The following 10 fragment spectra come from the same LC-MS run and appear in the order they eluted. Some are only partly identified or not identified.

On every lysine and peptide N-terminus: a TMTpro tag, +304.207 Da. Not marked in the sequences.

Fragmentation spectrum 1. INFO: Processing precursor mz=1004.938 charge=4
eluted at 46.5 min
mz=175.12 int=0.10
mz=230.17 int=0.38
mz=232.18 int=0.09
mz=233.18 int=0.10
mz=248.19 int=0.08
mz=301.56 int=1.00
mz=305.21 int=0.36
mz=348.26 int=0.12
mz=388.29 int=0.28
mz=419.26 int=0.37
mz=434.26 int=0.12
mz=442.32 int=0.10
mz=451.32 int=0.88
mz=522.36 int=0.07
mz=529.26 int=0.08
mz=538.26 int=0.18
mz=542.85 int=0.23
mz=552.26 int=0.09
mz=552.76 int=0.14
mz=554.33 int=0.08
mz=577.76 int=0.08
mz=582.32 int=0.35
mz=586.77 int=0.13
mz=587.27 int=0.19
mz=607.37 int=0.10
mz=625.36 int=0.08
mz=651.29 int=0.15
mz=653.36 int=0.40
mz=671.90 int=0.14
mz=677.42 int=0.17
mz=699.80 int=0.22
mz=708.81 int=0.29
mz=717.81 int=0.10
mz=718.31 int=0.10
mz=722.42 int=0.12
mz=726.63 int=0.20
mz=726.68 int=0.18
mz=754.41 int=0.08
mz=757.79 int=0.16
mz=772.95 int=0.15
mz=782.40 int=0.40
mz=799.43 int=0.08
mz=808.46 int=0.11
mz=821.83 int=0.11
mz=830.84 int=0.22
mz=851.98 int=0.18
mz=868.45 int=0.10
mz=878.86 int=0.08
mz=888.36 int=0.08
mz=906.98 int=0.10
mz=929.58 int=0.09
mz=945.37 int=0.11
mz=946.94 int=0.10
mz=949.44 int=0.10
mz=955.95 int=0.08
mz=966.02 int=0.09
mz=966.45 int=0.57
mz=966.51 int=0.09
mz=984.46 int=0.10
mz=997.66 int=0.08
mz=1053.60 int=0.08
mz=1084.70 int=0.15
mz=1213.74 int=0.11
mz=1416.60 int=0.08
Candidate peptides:
1. NYAES(+79.97)DHS(+79.97)EDEDNDNNSATTEESNKK as its M+1 isotope - 0.90
Modifications: phosphorylation on S5 and phosphorylation on S8 | Protein match: Arginine-glutamic acid dipeptide repeats protein (Rere, Q80TZ9) | Precursor neutral mass: 4015.723 Da (M+1 peak)
Peak annotations: y1 = 451.32 | b6-H3PO4 = 966.45 | b3 = 653.36 | b4 = 782.40 | b1 = 419.26 | tag ion = 305.21 | b2 = 582.32 | y4 2+ = 542.85 | y10 2+ = 851.98 | b10-H3PO4 2+ = 757.79 | y8 2+ = 772.95 | y4 = 1084.70 | b7-H3PO4 2+ iso1 = 552.76 | y6 2+ = 671.90 | y7 2+ = 722.42 | y9 2+ = 808.46 | y5 = 1213.74 | y5 2+ = 607.37 | y2 2+ = 442.32 | b7-H3PO4 2+ = 552.26 | y12 2+ = 966.02 | a3 = 625.36 | a2 = 554.33 | y3 = 997.66 | a4 = 754.41

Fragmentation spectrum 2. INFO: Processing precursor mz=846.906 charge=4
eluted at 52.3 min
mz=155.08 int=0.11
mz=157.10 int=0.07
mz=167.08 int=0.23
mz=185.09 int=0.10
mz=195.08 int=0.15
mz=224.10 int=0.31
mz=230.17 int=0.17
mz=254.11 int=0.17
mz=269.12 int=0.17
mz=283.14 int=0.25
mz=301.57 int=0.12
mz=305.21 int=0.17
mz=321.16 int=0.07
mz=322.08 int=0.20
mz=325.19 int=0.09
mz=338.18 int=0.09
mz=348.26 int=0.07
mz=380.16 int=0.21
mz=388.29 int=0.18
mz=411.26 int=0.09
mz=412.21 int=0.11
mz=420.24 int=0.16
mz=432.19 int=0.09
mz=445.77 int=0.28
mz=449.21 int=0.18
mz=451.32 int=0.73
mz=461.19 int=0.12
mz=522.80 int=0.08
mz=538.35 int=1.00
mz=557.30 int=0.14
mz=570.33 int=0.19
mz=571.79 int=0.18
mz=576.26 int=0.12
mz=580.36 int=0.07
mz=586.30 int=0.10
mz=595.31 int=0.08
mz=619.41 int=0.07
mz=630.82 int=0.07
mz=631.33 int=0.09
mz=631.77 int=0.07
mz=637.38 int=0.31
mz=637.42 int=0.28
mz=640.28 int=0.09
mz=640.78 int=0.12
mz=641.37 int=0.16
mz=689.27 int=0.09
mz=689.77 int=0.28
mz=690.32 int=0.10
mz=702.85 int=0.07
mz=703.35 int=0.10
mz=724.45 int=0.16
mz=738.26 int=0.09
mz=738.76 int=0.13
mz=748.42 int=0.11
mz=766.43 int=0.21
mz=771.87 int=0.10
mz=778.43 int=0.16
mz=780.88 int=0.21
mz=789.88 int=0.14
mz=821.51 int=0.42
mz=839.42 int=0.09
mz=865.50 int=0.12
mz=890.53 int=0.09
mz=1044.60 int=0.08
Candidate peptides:
1. GAHAHS(+79.97)GPTSAGSSSVPSPGQPGS(+79.97)PSVSK as its M+1 isotope - 0.40
2. GAHAHSGPTS(+79.97)AGSSSVPSPGQPGS(+79.97)PSVSK as its M+1 isotope - 0.35
3. GAHAHSGPT(+79.97)SAGSSSVPSPGQPGS(+79.97)PSVSK as its M+1 isotope - 0.25
The peaks do not settle the modification site.
Protein match: Protein piccolo (Pclo, Q9QYX7) | Precursor neutral mass: 3383.595 Da (M+1 peak)
Peak annotations, assuming the first: y2 = 538.35 | y1 = 451.32 | y5 = 821.51 | y3 = 637.42 | y6-H3PO4 2+ = 445.77 | internal-PGQ = 283.14 | internal-PS-H2O = 167.08 | internal-S(+79.97)GP = 322.08 | b3 = 570.33 | y8 2+ = 571.79 | tag ion = 305.21 | b4 = 641.37 | y4 = 724.45 | b5 = 778.43 | b15-H3PO4 2+ = 789.88 | internal-GP = 155.08 | internal-PS = 185.09 | b13-H3PO4 2+ iso1 = 703.35 | y5 2+ = 411.26 | y6-H3PO4 = 890.53 | b11-H3PO4 2+ iso1 = 631.33 | b16-H3PO4 2+ = 839.42 | y8-H3PO4 = 1044.60 | b10-H3PO4 2+ = 595.31 | y8-H3PO4 2+ = 522.80 | b11-H3PO4 2+ = 630.82 | b13-H3PO4 2+ = 702.85 | internal-PS-CO = 157.10 | y3-H2O = 619.41

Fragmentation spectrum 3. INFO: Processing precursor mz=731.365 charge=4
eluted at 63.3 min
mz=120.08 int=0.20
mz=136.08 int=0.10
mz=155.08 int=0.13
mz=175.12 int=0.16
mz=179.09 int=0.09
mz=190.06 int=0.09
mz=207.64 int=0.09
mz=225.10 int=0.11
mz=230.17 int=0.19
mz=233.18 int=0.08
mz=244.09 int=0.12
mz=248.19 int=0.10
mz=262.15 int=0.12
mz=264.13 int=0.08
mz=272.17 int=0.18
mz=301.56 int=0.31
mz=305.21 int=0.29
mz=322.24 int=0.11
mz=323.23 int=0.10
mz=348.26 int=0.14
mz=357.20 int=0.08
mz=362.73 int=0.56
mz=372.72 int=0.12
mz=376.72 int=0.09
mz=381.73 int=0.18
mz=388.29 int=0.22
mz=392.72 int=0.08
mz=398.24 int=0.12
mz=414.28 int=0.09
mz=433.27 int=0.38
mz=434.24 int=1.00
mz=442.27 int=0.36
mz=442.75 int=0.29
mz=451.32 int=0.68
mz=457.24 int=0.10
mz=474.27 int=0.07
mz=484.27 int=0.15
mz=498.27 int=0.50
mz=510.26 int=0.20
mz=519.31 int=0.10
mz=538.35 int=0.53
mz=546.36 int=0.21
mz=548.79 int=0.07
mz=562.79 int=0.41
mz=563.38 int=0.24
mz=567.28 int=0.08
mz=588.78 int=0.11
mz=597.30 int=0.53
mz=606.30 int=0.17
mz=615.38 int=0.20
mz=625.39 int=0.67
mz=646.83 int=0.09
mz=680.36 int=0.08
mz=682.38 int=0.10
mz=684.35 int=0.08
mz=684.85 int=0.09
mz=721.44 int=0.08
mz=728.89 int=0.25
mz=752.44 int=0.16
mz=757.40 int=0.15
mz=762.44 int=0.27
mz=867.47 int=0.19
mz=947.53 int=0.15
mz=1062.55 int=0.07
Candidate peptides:
1. QLS(+79.97)HDQESVGPPSLDGQHSSK as its M+1 isotope - 0.99
Modifications: phosphorylation on S3 | Protein match: Rho GTPase-activating protein 21 (Arhgap21, Q6DFV3) | Precursor neutral mass: 2921.431 Da (M+1 peak)
Peak annotations: b5-H3PO4 2+ = 434.24 | y1 = 451.32 | y3 = 625.39 | y2 = 538.35 | b6-H3PO4 2+ = 498.27 | b7-H3PO4 2+ = 562.79 | b1 = 433.27 | tag ion = 305.21 | y4 = 762.44 | y11 2+ = 728.89 | b2 = 546.36 | internal-PPSLD = 510.26 | b3-H3PO4 = 615.38 | b5-H3PO4 = 867.47 | y4 2+ = 381.73 | b8-H3PO4 2+ = 606.30 | b4-H3PO4 = 752.44 | y12 2+ = 757.40 | y6 = 947.53 | internal-GP = 155.08 | y4-H2O 2+ = 372.72 | internal-DQ = 244.09 | internal-HS = 225.10 | b4-H3PO4 2+ = 376.72 | b10-H3PO4 2+ iso1 = 684.85 | b10-H3PO4 2+ = 684.35 | y10 2+ = 680.36 | internal-PPSLDG = 567.28 | y7 = 1062.55 | y6 2+ = 474.27

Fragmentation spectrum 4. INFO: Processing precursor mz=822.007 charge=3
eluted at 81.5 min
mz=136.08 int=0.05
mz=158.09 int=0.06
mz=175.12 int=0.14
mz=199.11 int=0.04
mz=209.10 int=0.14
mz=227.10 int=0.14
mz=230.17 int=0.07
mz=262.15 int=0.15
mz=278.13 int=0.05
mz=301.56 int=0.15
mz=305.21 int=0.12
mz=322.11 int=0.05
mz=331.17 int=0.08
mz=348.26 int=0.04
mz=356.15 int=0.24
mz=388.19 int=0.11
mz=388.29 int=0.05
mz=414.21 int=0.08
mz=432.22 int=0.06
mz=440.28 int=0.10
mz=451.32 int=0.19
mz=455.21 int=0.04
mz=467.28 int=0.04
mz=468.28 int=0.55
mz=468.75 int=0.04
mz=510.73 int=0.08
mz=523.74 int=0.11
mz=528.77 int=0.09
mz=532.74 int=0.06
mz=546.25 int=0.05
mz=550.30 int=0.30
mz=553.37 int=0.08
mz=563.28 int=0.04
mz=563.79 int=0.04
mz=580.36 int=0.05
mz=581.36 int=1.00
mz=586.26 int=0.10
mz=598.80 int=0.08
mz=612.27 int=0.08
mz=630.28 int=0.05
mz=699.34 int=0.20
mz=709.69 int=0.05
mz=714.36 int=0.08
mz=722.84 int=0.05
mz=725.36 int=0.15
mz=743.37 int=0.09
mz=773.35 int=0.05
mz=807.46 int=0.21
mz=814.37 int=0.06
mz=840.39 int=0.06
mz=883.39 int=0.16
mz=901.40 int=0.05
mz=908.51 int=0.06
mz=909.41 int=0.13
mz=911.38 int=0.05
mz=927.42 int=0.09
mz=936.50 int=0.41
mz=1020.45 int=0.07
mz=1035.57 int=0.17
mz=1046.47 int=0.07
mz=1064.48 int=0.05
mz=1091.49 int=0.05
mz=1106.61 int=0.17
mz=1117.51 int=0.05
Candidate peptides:
1. YLPEEVAHS(+79.97)DIS(+79.97)ETS(+79.97)SR - 0.85
2. YLPEEVAHS(+79.97)DIS(+79.97)ET(+79.97)SSR - 0.05
3. YLPEEVAHS(+79.97)DIS(+79.97)ETSS(+79.97)R - 0.05
The peaks do not settle the modification site.
Modifications: phosphorylation on S9, phosphorylation on S12 and phosphorylation on S15 | Protein match: Glutamate receptor ionotropic, NMDA 2A (Grin2a, P35436) | Precursor neutral mass: 2462.999 Da
Peak annotations, assuming the first: b2 = 581.36 | b1 = 468.28 | b5 = 936.50 | internal-PEE = 356.15 | b4 = 807.46 | b7 = 1106.61 | b6 = 1035.57 | y2 = 262.15 | y1 = 175.12 | internal-PE = 227.10 | internal-AH = 209.10 | tag ion = 305.21 | a1 = 440.28 | y3-H3PO4 = 331.17 | b10-H3PO4 2+ = 714.36 | a2 = 553.37 | y1-NH3 = 158.09 | y4-H3PO4 = 432.22 | a5 = 908.51 | immonium Y = 136.08 | internal-PE-CO = 199.11 | internal-PEEV = 455.21

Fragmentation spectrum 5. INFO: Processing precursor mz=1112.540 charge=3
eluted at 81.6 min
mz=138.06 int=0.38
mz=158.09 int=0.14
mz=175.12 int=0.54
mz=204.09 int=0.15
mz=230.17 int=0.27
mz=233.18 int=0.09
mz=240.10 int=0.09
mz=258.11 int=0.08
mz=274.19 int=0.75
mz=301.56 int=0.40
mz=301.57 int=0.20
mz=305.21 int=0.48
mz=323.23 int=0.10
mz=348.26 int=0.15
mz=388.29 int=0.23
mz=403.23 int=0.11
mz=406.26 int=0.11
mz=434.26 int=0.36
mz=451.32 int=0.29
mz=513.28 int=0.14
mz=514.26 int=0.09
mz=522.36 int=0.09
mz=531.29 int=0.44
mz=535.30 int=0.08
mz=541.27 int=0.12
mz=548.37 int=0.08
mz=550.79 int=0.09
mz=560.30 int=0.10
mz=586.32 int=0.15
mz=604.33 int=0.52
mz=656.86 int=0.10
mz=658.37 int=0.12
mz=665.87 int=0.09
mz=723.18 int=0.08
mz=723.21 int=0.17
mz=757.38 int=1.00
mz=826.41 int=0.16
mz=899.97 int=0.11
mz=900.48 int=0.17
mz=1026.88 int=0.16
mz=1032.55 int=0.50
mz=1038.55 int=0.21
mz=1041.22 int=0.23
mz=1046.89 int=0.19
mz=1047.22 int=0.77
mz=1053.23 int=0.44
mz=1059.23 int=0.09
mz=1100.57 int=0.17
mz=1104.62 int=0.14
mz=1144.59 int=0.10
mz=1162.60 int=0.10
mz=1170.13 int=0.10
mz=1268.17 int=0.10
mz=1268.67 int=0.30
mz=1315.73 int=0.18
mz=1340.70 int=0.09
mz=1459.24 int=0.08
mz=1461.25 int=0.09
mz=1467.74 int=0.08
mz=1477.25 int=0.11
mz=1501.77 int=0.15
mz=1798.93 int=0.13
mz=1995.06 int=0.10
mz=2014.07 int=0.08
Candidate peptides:
1. ETS(+79.97)PTRGEPVPAWEGKS(+79.97)PEQEVR as its M+1 isotope - 0.95
Modifications: phosphorylation on S3 and phosphorylation on S17 | Protein match: Microtubule-associated protein 1A (Map1a, Q9QYR6) | Precursor neutral mass: 3334.598 Da (M+1 peak)
Peak annotations: y6 = 757.38 | y2 = 274.19 | y1 = 175.12 | b3-H3PO4 = 604.33 | tag ion = 305.21 | y4 = 531.29 | b1 = 434.26 | y20-H3PO4 2+ iso1 = 1268.67 | y9-H3PO4 = 1315.73 | y13-H3PO4 2+ iso1 = 900.48 | y7-H3PO4 = 826.41 | y1-NH3 = 158.09 | y4-H2O = 513.28 | y13-H3PO4 = 1798.93 | internal-PTRGE = 541.27 | y9-H3PO4 2+ = 658.37 | y3 = 403.23 | a1 = 406.26 | y13-H3PO4 2+ = 899.97 | y15-H3PO4 = 1995.06 | b8-H3PO4 = 1144.59 | y20-H3PO4 2+ = 1268.17 | b10-H3PO4 = 1340.70 | y4-NH3 = 514.26 | b2 = 535.30

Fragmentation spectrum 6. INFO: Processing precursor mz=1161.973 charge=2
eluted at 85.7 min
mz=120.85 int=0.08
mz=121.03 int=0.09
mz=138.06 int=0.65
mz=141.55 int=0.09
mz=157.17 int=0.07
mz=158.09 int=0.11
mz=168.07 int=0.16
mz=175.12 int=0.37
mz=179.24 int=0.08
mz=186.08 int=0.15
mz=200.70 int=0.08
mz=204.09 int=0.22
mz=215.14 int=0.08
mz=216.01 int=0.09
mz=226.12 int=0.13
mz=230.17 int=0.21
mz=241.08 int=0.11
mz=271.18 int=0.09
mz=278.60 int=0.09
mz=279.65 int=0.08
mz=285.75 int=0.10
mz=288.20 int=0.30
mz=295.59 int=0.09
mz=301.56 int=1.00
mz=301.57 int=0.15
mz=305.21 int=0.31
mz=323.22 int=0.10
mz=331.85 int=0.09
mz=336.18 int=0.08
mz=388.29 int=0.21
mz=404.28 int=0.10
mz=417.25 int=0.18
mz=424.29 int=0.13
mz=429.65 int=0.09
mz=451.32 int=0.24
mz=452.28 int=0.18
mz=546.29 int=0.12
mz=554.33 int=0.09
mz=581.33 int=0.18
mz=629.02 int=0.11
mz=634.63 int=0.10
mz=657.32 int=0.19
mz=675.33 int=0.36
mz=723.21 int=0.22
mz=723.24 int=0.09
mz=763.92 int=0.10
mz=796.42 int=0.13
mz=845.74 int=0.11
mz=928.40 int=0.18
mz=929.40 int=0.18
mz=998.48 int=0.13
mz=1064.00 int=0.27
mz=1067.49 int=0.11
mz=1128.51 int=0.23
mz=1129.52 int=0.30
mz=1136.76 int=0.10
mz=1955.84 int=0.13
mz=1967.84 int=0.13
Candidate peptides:
1. FEQSSDS(+79.97)IS(+79.97)SDEEELR as its M+1 isotope - 0.50
2. FEQSSDS(+79.97)ISS(+79.97)DEEELR as its M+1 isotope - 0.30
3. FEQSSDSIS(+79.97)S(+79.97)DEEELR as its M+1 isotope - 0.10
The peaks do not settle the modification site.
Protein match: RUN domain-containing protein 3B (Rundc3b, Q6PDC0) | Precursor neutral mass: 2321.931 Da (M+1 peak)
Peak annotations, assuming the first: y1 = 175.12 | y5 = 675.33 | tag ion = 305.21 | y2 = 288.20 | y5-H2O = 657.32 | y3 = 417.25 | b1 = 452.28 | b2 = 581.33 | b6 = 998.48 | b4 = 796.42 | a1 = 424.29 | y4 = 546.29 | b7-H3PO4 = 1067.49 | y1-NH3 = 158.09 | y2-NH3 = 271.18

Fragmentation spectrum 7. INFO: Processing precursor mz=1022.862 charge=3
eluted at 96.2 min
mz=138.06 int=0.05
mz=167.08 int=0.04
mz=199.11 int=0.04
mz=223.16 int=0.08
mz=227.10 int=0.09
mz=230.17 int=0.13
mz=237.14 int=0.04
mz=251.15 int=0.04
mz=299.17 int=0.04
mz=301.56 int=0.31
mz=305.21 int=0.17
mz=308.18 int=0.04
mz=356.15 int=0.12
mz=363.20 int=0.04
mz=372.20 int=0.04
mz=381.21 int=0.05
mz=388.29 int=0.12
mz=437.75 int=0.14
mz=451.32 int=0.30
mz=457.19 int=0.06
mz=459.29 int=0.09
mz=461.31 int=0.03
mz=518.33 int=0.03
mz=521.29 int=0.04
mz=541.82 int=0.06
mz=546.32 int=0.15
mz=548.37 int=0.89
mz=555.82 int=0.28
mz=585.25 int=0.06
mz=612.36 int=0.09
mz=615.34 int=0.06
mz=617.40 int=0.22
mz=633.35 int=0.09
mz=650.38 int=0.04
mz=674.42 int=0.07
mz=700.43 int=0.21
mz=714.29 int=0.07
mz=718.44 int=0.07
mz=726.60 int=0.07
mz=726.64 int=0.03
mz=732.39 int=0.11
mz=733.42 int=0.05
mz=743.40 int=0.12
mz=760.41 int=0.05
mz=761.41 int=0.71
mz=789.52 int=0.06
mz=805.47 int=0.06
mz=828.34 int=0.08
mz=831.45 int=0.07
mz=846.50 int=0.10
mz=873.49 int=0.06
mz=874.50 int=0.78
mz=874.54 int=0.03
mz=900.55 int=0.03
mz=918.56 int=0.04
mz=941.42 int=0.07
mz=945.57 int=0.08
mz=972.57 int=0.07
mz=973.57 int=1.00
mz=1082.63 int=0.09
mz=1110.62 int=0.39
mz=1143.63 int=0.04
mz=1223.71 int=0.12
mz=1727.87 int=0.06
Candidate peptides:
1. PGSSQLVHIPEETQENISTS(+79.97)PK - 0.95
Modifications: phosphorylation on S20 | Protein match: Phospholipid phosphatase-related protein type 4 (Plppr4, Q7TME0) | Precursor neutral mass: 3065.564 Da
Peak annotations: b7 = 973.57 | y2 = 548.37 | b6 = 874.50 | b5 = 761.41 | b8 = 1110.62 | y1 = 451.32 | b8 2+ = 555.82 | y3-H3PO4 = 617.40 | tag ion = 305.21 | b3 = 546.32 | internal-PEE = 356.15 | b5-H2O = 743.40 | b9 = 1223.71 | a6 = 846.50 | b9 2+ = 612.36 | a8 = 1082.63 | internal-PE = 227.10 | b2 = 459.29 | b4 = 633.35 | a7 = 945.57 | internal-HI-CO = 223.16 | internal-PEETQE = 714.29 | b13-H2O 2+ = 831.45 | y4-H3PO4 = 718.44 | y5-H3PO4 = 805.47 | internal-PEET = 457.19 | internal-PEETQ = 585.25 | b4-H2O = 615.34 | a5 = 733.42 | internal-PE-CO = 199.11 | internal-VH = 237.14 | y6-H3PO4 = 918.56 | internal-HI = 251.15 | a3 = 518.33

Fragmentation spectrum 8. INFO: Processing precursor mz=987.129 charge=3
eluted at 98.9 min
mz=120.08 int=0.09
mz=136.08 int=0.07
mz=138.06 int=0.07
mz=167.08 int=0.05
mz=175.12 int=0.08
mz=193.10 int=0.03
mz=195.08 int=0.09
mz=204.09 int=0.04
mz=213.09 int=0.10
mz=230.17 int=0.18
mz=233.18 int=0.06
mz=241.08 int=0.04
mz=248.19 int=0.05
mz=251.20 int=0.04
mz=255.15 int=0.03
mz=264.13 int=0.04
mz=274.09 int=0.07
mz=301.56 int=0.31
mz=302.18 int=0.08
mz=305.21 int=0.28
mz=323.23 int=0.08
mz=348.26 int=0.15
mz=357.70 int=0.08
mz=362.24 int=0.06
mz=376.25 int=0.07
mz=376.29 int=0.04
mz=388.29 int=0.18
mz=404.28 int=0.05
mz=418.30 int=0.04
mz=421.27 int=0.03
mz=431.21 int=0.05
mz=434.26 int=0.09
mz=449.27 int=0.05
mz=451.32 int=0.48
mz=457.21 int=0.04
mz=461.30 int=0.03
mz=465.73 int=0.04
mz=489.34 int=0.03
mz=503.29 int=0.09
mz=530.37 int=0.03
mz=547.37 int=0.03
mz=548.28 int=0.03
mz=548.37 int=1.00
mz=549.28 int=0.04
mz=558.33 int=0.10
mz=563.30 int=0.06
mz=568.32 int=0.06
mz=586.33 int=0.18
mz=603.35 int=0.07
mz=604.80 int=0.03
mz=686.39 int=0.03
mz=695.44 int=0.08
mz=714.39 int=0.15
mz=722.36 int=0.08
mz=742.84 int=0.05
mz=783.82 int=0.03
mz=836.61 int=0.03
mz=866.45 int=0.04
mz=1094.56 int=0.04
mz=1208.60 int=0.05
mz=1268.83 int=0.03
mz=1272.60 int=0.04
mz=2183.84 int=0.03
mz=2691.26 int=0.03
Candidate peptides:
1. GSHQM(+15.99)S(+79.97)LDNPDYQQDFFPK as its M+1 isotope - 0.98
Modifications: oxidation on M5 and phosphorylation on S6 | Protein match: Epidermal growth factor receptor (Egfr, Q01279) | Precursor neutral mass: 2958.365 Da (M+1 peak)
Peak annotations: y2 = 548.37 | y1 = 451.32 | tag ion = 305.21 | b3 = 586.33 | b4 = 714.39 | a3 = 558.33 | internal-PD = 213.09 | immonium F = 120.08 | y3 = 695.44 | b4 2+ = 357.70 | immonium Y = 136.08 | b1 = 362.24 | b3-H2O = 568.32 | b11-H3PO4 2+ = 742.84 | b5 2+ = 431.21 | b2 = 449.27 | b9-H3PO4 = 1272.60 | b6-H3PO4 2+ = 465.73 | a4 = 686.39 | y2-H2O = 530.37 | a2 = 421.27

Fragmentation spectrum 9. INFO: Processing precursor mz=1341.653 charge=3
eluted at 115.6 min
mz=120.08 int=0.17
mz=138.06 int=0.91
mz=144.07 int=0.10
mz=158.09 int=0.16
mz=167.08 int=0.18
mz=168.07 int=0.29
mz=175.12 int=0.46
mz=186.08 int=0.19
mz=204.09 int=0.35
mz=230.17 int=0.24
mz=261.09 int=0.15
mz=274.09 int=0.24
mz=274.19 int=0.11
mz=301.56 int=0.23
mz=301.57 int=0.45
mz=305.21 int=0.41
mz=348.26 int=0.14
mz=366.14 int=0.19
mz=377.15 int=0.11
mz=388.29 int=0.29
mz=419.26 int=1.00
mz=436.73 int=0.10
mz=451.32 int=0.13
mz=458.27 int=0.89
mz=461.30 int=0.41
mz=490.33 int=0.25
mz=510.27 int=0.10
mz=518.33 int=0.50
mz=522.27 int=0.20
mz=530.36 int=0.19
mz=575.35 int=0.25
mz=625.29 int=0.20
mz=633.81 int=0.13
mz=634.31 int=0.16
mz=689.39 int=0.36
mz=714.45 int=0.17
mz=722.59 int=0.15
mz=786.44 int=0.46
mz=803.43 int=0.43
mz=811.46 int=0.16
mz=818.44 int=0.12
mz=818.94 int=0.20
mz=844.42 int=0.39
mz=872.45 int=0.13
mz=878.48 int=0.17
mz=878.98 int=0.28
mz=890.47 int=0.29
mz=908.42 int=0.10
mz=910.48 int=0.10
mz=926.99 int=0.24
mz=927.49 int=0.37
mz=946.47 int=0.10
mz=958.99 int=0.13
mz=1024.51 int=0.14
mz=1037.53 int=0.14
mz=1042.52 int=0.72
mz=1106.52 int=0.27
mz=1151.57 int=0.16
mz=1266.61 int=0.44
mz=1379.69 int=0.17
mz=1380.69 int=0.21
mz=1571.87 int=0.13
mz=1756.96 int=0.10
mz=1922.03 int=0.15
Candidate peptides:
1. NVGNNSFNDIMEANLPS(+79.97)PSPKPTPSSDM(+15.99)TVR as its M+2 isotope - 0.75
2. NVGNNSFNDIMEANLPSPS(+79.97)PKPTPSSDM(+15.99)TVR as its M+2 isotope - 0.20
The peaks do not settle the modification site.
Protein match: Arf-GAP with SH3 domain, ANK repeat and PH domain-containing protein 1 (Asap1, Q9QWY8) | Precursor neutral mass: 4021.937 Da (M+2 peak)
Peak annotations, assuming the first: b1 = 419.26 | y4-CH4SO = 458.27 | y10-CH4SO = 1042.52 | b2 = 518.33 | y12-CH4SO 2+ = 786.44 | y1 = 175.12 | b9 = 1266.61 | b5 = 803.43 | tag ion = 305.21 | y8-CH4SO = 844.42 | b4 = 689.39 | b6 = 890.47 | y14-CH4SO 2+ iso1 = 878.98 | y10 = 1106.52 | b3 = 575.35 | a2 = 490.33 | b10 iso1 = 1380.69 | y12 2+ iso1 = 818.94 | y4 = 522.27 | y14-CH4SO 2+ = 878.48 | internal-PSPK = 714.45 | b10 = 1379.69 | immonium F = 120.08 | b8 = 1151.57 | y1-NH3 = 158.09 | b7 = 1037.53 | y12-CH4SO = 1571.87 | b6-H2O = 872.45 | y12 2+ = 818.44 | y2 = 274.19 | internal-FND = 377.15 | y8 = 908.42 | y14 2+ = 910.48

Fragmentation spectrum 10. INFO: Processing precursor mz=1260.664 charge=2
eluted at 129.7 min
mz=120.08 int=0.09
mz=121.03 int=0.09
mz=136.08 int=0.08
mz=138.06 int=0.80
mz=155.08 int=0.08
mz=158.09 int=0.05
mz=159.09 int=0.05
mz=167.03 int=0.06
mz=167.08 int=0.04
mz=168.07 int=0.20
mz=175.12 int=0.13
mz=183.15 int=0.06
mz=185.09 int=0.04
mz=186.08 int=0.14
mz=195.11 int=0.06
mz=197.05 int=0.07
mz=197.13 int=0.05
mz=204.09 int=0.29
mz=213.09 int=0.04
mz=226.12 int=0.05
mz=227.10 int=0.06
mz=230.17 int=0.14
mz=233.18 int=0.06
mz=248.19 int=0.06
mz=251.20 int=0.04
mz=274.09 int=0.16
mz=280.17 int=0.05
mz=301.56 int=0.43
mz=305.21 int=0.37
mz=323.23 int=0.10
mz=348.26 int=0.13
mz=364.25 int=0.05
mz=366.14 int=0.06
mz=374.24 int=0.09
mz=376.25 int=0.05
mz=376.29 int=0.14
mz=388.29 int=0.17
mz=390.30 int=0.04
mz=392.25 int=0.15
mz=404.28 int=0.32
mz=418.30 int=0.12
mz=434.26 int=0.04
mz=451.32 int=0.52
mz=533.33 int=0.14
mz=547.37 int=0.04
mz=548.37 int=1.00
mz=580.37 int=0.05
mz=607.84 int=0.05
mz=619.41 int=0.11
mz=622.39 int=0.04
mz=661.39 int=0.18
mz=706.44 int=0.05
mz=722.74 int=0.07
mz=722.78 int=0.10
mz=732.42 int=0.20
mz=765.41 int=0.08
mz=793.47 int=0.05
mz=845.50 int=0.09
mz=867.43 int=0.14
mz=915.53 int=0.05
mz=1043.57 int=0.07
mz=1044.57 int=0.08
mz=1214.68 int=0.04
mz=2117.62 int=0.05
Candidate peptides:
1. VEQALS(+79.97)EVASSLQSSAPK as its M+1 isotope - 0.65
2. VEQALS(+79.97)EVASSLQ(+0.98)SSAPK - 0.15
3. VEQALSEVAS(+79.97)SLQSSAPK as its M+1 isotope - 0.10
4. VEQALSEVASS(+79.97)LQSSAPK as its M+1 isotope - 0.05
Protein match: Tetratricopeptide repeat protein 7B (Ttc7b, E9Q6P5) | Precursor neutral mass: 2519.313 Da (M+1 peak)
Peak annotations, assuming the first: y2 = 548.37 | y1 = 451.32 | tag ion = 305.21 | b1 = 404.28 | b4 = 732.42 | b3 = 661.39 | b2 = 533.33 | a1 = 376.29 | y3 = 619.41 | b5 = 845.50 | b7-H3PO4 iso1 = 1044.57 | b7-H3PO4 = 1043.57 | y4 = 706.44 | y5 = 793.47

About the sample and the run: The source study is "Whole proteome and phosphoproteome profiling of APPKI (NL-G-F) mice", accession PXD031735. Biological source: Mus musculus. Recorded for this sample: material: brain. Protease for the digest: trypsin. Instrument = Q Exactive HF; fragmentation = HCD.